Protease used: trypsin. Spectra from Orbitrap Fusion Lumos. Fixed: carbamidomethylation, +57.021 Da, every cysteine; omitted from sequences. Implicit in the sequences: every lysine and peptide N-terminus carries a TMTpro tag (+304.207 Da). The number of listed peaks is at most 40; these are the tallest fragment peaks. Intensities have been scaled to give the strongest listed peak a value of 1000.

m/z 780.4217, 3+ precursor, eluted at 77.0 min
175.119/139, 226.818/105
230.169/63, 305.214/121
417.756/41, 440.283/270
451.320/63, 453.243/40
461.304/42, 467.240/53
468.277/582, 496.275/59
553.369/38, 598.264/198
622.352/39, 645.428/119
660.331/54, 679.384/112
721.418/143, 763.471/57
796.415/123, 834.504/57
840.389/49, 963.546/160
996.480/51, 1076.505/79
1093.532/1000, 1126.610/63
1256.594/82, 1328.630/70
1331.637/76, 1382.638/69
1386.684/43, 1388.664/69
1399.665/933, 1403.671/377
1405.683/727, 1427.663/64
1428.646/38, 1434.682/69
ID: VDYNHLGTDIFDPKP, probable
Chemical formula: C95[13C]14H165N21[15N]4O31 | Bonds covered: 4 of 14 | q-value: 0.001 | Residues whose order the peaks leave open: V1-N4, L6-D9, I10-D12, P13-P15
Fragment assignments: 796.415 [b4], 305.214 [cleaved tag], 645.428 [y3], 660.331 [b9²⁺], 467.240 [b5²⁺]
Another precursor seems to contribute: YPGVLEYMER [z=2] - 175.119 [y1], 598.264 [y4], 622.352 [b3], 721.418 [b4], 834.504 [b5], 840.389 [y6], 963.546 [b6], 996.480 [y8], 1093.532 [y9], 1126.610 [b7]